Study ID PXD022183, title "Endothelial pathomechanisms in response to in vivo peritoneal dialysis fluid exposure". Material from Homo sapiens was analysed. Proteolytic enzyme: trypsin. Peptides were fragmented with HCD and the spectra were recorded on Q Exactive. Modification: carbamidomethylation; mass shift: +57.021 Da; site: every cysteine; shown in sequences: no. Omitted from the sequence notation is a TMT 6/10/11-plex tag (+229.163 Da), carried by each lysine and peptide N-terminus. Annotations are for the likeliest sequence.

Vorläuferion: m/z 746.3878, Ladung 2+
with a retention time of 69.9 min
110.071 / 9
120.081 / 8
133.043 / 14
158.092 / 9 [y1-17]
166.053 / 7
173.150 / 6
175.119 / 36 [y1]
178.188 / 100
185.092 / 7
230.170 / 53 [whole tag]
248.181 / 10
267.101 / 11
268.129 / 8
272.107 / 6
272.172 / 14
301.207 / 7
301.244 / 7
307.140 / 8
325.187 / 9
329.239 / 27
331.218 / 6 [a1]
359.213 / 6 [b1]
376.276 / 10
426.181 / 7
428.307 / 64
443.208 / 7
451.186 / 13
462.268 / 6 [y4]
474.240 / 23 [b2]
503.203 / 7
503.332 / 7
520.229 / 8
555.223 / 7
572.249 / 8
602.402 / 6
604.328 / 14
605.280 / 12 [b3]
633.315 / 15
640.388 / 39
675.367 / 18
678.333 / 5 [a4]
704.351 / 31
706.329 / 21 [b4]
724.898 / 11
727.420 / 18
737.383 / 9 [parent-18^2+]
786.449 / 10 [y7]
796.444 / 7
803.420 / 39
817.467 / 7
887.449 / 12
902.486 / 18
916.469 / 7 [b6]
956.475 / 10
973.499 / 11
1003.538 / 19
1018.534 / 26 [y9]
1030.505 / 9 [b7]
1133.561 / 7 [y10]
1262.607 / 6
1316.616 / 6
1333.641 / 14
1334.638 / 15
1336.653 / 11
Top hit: EDMTPLNLSSR
Confidence: confident
Elemental formula: C59[13C]4H107N16[15N]O22S
Backbone bonds with an ion: 7 of 10
Measured neutral mass: 1490.761 Da